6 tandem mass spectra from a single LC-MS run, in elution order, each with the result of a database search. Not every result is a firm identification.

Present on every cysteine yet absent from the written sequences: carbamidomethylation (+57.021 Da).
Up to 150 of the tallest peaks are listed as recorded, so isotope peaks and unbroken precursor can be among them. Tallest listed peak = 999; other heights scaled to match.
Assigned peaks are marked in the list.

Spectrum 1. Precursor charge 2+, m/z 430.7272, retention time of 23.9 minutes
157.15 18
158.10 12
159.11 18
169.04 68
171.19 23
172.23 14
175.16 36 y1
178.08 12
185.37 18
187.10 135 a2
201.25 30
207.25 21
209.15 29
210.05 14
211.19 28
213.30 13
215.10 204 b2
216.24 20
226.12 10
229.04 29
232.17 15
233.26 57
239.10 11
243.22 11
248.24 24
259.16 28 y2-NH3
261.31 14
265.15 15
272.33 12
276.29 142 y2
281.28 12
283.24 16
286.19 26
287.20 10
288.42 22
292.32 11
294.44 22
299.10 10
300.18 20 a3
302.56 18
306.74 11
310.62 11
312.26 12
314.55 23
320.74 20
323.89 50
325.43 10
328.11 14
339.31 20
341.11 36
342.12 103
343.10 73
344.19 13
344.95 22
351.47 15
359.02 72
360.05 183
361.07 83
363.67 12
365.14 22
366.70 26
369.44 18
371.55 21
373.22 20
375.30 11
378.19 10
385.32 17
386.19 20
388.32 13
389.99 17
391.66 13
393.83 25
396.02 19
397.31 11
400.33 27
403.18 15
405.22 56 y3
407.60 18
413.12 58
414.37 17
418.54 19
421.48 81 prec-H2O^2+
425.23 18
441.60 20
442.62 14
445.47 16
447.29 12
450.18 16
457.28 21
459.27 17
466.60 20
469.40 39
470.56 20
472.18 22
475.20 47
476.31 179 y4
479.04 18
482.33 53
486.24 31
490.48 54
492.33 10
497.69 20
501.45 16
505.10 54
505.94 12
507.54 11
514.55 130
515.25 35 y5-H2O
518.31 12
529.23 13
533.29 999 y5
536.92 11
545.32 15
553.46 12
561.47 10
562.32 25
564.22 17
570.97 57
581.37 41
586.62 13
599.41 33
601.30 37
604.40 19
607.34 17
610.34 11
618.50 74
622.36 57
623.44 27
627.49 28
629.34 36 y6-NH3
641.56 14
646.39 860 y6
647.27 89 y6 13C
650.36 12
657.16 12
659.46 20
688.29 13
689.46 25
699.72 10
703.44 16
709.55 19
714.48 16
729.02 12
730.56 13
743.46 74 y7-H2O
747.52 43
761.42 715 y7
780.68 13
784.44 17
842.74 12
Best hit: VDLGAETR
Est. probability: 0.99
Theoretical neutral mass: 859.4399 Da; Bond coverage: 7 of 7; Order taken from the database: none

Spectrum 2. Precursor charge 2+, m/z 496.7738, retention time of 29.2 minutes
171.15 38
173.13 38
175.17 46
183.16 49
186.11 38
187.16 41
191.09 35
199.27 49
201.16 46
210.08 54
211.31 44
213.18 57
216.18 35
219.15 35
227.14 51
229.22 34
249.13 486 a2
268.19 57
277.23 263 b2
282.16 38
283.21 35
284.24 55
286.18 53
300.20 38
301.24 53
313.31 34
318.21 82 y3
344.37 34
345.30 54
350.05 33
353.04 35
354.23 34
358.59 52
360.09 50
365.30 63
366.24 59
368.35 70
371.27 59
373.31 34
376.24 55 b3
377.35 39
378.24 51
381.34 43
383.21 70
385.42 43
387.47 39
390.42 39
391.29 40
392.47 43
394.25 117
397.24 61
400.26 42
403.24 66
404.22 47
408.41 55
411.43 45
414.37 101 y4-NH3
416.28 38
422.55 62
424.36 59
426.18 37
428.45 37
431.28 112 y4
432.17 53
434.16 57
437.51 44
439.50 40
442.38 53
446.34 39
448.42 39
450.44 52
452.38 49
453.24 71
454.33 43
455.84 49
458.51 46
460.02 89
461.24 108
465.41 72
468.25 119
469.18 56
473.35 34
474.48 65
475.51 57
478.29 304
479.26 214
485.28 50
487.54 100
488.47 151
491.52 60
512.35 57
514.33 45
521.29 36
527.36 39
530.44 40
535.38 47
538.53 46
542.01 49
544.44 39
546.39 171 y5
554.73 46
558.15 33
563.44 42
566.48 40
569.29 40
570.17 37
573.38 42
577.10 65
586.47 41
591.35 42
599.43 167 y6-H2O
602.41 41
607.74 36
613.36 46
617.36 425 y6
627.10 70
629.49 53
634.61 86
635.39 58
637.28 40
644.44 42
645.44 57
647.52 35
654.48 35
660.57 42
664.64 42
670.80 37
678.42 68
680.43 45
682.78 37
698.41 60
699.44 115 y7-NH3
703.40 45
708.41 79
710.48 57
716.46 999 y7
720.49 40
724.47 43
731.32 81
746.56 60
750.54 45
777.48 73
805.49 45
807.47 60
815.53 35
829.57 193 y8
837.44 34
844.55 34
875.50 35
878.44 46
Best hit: YLVADLNGK
Est. probability: 0.90
Theoretical neutral mass: 991.5338 Da; Bond coverage: 6 of 8; Order taken from the database: N7-K9

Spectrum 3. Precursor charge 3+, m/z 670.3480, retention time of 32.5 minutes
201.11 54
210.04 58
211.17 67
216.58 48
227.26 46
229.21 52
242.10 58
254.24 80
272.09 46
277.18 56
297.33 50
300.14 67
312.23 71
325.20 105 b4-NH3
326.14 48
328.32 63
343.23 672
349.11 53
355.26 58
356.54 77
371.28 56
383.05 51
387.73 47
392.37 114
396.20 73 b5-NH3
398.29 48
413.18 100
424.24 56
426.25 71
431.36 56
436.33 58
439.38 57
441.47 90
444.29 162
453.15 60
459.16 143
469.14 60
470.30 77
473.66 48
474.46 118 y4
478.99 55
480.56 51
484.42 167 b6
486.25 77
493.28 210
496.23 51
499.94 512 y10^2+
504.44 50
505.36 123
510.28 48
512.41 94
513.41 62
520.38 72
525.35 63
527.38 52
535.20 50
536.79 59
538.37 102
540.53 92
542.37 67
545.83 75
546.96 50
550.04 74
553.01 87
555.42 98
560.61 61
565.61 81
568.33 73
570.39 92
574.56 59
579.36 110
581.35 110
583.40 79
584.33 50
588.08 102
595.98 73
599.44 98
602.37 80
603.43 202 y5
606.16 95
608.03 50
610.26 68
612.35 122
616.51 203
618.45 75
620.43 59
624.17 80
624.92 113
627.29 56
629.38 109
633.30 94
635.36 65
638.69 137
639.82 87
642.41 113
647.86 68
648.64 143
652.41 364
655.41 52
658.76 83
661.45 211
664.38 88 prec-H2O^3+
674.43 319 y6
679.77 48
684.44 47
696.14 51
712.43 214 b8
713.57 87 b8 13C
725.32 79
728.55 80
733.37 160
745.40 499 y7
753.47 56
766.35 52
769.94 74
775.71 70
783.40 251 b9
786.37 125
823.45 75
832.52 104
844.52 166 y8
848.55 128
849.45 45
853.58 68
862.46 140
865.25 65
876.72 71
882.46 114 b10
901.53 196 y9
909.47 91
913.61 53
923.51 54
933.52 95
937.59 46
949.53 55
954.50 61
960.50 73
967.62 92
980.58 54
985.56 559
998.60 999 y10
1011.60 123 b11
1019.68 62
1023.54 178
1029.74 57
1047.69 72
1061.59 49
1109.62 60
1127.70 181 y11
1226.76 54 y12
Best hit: AAQAAAVEAVEPGVAAEAIDR
Est. probability: 0.99
Theoretical neutral mass: 2008.0225 Da; Bond coverage: 11 of 20; Order taken from the database: A1-A6, V7-E8, A18-R21

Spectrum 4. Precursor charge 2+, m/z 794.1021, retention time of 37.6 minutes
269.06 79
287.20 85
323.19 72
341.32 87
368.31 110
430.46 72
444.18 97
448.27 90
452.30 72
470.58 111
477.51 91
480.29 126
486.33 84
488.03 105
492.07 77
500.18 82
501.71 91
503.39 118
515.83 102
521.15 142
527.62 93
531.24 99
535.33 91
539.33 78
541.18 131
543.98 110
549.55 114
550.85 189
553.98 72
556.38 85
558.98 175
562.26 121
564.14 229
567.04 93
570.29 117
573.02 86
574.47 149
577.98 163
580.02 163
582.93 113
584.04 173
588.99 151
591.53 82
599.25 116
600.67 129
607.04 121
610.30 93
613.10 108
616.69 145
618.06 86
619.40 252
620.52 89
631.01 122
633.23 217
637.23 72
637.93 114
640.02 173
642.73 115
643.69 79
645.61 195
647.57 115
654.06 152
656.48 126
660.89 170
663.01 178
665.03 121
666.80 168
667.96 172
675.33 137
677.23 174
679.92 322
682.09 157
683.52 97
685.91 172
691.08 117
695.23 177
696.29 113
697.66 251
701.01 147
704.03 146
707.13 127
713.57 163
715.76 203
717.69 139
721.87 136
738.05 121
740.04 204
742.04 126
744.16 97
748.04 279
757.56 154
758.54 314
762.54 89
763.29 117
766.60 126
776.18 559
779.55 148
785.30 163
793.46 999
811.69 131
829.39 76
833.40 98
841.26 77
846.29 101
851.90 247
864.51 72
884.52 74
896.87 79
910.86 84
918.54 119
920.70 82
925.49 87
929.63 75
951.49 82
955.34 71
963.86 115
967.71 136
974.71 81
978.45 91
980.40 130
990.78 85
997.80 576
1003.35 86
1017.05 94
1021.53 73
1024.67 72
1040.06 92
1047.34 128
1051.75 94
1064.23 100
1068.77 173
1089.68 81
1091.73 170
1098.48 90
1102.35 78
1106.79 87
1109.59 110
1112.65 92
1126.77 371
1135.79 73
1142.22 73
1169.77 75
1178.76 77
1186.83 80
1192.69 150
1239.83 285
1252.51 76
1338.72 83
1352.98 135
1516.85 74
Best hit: unassigned

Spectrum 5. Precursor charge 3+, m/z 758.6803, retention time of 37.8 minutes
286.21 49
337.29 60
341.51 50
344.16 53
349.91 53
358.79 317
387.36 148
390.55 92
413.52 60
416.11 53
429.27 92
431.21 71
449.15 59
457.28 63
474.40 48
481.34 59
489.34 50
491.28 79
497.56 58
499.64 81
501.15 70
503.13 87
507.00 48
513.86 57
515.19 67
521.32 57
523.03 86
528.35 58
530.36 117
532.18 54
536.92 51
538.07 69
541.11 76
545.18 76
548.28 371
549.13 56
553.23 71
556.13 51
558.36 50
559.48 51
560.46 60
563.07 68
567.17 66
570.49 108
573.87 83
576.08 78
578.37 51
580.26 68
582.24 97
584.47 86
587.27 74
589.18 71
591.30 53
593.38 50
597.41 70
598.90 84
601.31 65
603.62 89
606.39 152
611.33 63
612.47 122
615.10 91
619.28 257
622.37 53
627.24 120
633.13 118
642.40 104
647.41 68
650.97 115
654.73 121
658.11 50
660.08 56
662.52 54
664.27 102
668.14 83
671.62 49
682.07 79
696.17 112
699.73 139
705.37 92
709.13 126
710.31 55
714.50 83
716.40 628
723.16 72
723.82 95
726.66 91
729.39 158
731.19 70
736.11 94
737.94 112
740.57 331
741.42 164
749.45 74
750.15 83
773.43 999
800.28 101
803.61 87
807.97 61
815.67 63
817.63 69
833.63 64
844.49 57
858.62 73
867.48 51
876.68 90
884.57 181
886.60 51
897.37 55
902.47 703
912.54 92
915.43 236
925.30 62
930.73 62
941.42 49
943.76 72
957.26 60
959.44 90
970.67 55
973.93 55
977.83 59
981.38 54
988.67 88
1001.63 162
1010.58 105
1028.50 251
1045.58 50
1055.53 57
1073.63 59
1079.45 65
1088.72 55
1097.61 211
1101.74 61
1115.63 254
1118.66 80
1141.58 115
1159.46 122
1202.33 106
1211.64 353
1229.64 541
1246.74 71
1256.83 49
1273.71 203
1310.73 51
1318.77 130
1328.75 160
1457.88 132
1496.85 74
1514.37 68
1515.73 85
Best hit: none found

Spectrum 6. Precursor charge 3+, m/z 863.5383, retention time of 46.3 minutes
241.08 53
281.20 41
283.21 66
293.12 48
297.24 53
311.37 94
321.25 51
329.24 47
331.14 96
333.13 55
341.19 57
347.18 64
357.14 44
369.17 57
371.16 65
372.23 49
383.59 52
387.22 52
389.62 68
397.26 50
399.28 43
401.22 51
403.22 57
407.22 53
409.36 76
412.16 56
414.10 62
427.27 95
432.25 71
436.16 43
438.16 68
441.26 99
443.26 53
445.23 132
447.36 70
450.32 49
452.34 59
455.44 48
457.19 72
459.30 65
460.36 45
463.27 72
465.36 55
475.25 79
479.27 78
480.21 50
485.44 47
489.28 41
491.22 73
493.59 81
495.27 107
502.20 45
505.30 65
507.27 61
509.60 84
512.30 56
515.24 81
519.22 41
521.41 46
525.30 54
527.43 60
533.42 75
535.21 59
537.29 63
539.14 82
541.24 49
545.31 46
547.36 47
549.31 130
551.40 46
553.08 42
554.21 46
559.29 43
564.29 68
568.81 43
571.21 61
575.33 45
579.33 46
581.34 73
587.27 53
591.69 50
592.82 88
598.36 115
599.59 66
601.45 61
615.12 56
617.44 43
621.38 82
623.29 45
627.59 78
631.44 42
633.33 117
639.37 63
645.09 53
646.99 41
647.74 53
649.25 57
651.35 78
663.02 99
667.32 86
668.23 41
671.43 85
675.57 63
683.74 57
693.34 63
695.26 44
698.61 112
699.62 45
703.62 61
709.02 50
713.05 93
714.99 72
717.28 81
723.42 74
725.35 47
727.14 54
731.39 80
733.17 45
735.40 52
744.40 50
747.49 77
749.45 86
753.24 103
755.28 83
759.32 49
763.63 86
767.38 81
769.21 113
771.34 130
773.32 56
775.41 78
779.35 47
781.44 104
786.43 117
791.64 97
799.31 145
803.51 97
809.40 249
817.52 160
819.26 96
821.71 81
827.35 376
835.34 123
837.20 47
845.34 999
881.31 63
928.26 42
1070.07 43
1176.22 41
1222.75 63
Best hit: none found

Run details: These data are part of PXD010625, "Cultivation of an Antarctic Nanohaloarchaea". The enzyme used for digestion was trypsin. What were the spectra measured on? Orbitrap Fusion Lumos. Fragment tolerance: 0.5 m/z.